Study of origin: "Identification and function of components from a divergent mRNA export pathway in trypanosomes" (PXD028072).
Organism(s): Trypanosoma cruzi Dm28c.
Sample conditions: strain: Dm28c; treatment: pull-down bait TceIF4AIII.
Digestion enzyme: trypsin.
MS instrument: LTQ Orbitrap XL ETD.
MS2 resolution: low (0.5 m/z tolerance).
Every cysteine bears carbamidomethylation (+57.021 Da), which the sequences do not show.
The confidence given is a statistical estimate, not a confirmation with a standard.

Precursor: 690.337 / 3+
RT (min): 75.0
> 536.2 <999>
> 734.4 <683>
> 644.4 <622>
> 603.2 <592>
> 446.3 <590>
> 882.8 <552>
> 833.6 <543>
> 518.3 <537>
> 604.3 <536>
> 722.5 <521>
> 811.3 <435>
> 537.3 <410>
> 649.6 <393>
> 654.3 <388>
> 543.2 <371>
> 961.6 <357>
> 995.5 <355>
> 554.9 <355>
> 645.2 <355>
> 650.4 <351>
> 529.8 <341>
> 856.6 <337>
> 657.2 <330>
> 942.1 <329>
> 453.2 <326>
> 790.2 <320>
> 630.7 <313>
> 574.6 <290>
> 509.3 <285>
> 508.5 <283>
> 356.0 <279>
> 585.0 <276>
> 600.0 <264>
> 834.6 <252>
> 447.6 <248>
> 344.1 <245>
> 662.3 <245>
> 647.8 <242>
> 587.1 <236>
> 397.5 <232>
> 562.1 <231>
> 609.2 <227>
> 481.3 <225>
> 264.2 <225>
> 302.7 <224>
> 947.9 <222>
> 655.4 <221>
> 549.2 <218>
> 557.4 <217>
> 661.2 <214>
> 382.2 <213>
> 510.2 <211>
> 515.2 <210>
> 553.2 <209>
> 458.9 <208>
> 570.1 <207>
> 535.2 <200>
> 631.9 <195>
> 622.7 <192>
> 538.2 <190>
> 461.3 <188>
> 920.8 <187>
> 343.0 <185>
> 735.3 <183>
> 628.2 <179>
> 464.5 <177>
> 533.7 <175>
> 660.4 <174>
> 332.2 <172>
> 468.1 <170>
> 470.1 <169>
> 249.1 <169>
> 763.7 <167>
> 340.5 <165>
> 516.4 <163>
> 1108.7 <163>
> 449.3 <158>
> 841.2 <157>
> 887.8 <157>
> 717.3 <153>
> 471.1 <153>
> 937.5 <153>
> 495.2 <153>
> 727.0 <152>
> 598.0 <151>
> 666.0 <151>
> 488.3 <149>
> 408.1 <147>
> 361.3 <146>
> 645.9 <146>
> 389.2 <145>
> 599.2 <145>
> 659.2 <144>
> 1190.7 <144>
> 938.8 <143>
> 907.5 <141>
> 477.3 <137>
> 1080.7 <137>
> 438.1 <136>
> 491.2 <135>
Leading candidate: (ac)-TSAFCICLLQVCQSALR, 85%
Formula: C87H145N25O27S3; Calculated monoisotopic mass: 2067.9904 Da; Explained intensity: 20%; Bonds covered: 9 of 16; Taxon: Trypanosoma cruzi; Order not fixed by the main ion series: T1-F4, C7-L8, S14-R17
Peak annotations:
y4+	446.3
b4+	449.3
y8++	481.3
b9++	554.9
y5+	574.6
b5+	609.2
b6+	722.5
y6+	734.4
y6+ isotope	735.3
y13++	811.3
y7+	833.6
y7+ isotope	834.6
y8+	961.6
b8+	995.5
b9+	1108.7